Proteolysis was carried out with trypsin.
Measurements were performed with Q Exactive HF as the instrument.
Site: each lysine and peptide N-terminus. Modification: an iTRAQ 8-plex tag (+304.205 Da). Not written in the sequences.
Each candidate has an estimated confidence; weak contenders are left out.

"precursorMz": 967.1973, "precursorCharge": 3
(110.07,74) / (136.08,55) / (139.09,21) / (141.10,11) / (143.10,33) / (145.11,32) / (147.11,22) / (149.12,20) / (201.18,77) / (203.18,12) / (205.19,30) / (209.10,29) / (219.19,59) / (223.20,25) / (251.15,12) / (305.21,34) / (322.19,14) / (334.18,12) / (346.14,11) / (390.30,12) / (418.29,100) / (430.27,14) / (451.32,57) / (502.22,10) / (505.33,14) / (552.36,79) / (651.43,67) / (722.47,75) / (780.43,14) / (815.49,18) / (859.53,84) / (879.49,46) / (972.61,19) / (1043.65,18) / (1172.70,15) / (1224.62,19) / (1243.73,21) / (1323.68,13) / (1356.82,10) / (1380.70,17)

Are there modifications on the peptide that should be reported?
Yes, this peptide has oxidation on M3.

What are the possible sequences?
{"ISM(ox)AGVSSGNVGYLAEAIHAVTK": "firm"}

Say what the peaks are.
y1 = 451.32; y2 = 552.36; y3 = 651.43; y4 = 722.47; y5 = 859.53; y5 2+ = 430.27; y6 = 972.61; y7 = 1043.65; y8 = 1172.70; y9 = 1243.73; y10 = 1356.82; b1 = 418.29; b2 = 505.33; b5 = 780.43; b6 = 879.49; b10 = 1224.62; b11 = 1323.68; b12 = 1380.70; b6-CH4SO = 815.49; a1 = 390.30; int. HA = 209.10; int. IH = 251.15; int. AIH = 322.19; int. GYL = 334.18; int. SSGN = 346.14; H immonium = 110.07; Y immonium = 136.08; cleaved tag = 305.21

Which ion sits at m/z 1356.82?
The peak at m/z 1356.82 is y10: the last 10 residues (LAEAIHAVTK), charge 1+.

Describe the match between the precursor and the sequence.
Theory gives m/z 967.1984; the error is then -1.2 ppm.

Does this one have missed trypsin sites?
There are none.

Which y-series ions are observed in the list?
y1, y2, y3, y4, y5, y6, y7, y8, y9 and y10.